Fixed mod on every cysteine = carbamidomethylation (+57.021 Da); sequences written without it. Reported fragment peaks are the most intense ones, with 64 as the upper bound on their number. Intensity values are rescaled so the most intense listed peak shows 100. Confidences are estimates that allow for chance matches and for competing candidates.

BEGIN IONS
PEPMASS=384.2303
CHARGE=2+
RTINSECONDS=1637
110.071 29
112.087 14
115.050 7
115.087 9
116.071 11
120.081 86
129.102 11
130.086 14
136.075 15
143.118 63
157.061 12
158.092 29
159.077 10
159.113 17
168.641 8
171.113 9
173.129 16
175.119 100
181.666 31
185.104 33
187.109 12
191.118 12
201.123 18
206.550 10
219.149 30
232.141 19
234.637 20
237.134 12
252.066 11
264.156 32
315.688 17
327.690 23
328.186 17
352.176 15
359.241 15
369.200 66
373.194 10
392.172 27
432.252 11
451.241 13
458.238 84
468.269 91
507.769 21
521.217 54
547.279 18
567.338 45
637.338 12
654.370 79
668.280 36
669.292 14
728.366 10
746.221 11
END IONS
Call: LSVVHGR (confident, 99%)
Mods: none
Elemental formula: C33H58N12O9
Precursor error: +1.4 ppm
Share of listed intensity explained: 45%
Backbone bonds with an ion: 6 of 6
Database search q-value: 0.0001
From protein: Orotate phosphoribosyltransferase (pyrE, P9WHK9)
Taxon: Mycobacterium tuberculosis
Stretches of unproven order: none
Peak annotations: y1+ (175.119) | y4+ (468.269) | y6+ (654.370) | y3+ (369.200) | y5+ (567.338) | H immonium (110.071) | y1-NH3+ (158.092) | y6++ (327.690) | y4++ (234.637) | y2+ (232.141) | b2+ (201.123) | int(SV-CO) (159.113) | a2+ (173.129) | y3-NH3+ (352.176) | R-NH3 immonium (112.087) | y4-NH3+ (451.241) | int(SV) (187.109) | int(VH) (237.134) | y6-NH3+ (637.338)

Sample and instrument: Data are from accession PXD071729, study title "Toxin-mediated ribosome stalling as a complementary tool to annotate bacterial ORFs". Sample organism: Mycobacterium tuberculosis H37Rv. Peptides were produced with trypsin as the protease. Recorded on Orbitrap Eclipse.